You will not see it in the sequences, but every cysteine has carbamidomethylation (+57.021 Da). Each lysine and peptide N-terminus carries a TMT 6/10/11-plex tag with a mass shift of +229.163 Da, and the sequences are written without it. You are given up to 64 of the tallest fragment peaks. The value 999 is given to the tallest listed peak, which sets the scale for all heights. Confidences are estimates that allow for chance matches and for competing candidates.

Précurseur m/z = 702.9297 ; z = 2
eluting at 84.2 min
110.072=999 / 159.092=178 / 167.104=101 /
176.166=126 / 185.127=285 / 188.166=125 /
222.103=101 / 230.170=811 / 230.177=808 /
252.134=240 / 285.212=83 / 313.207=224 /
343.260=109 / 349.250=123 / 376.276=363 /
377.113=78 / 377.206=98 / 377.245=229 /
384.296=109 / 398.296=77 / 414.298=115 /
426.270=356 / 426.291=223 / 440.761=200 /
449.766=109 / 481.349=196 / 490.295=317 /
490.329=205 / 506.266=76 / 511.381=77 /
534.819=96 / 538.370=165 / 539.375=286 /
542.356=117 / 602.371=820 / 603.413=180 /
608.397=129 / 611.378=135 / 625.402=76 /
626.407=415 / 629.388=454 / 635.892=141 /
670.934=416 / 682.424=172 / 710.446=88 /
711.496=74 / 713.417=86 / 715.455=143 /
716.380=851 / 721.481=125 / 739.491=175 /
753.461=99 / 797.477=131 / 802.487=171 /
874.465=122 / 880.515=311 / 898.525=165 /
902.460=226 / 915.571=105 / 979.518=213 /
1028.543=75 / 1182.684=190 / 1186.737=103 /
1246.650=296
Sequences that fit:
#1 M[Oxidation]LLSLPEK | 0.90
PTMs: oxidation on M1
Formula: C58[13C]8H115N11[15N]2O17S
Calculated monoisotopic mass: 1403.8464 Da
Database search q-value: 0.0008
Organism: Homo sapiens
Residues whose order the peaks leave open: P6-E7
Fragment matches:
110.072=999 unknown / 159.092=178 unknown / 167.104=101 unknown /
176.166=126 unknown / 185.127=285 unknown / 188.166=125 unknown /
222.103=101 unknown / 230.170=811 tag ion / 230.177=808 unknown /
252.134=240 unknown / 285.212=83 unknown / 313.207=224 unknown /
343.260=109 unknown / 349.250=123 unknown / 376.276=363 y1 /
377.113=78 unknown / 377.206=98 b1 / 377.245=229 unknown /
384.296=109 unknown / 398.296=77 unknown / 414.298=115 unknown /
426.270=356 unknown / 426.291=223 b2-CH4SO / 440.761=200 unknown /
449.766=109 unknown / 481.349=196 unknown / 490.295=317 unknown /
490.329=205 unknown / 506.266=76 unknown / 511.381=77 unknown /
534.819=96 unknown / 538.370=165 unknown / 539.375=286 b3-CH4SO /
542.356=117 unknown / 602.371=820 y3 / 603.413=180 unknown /
608.397=129 unknown / 611.378=135 unknown / 625.402=76 unknown /
626.407=415 b4-CH4SO / 629.388=454 unknown / 635.892=141 unknown /
670.934=416 prec-CH4SO^2+ / 682.424=172 unknown / 710.446=88 unknown /
711.496=74 unknown / 713.417=86 unknown / 715.455=143 y4 /
716.380=851 unknown / 721.481=125 unknown / 739.491=175 b5-CH4SO /
753.461=99 unknown / 797.477=131 unknown / 802.487=171 y5 /
874.465=122 unknown / 880.515=311 unknown / 898.525=165 unknown /
902.460=226 unknown / 915.571=105 y6 / 979.518=213 unknown /
1028.543=75 unknown / 1182.684=190 unknown / 1186.737=103 unknown /
1246.650=296 unknown

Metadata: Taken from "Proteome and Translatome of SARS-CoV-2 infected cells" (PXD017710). Taxonomy: Homo sapiens. Sample conditions: run type: fraction series; material: cells; fraction: 7. Proteins were subjected to digestion with trypsin. Which instrument and fragmentation? Q Exactive HF and HCD.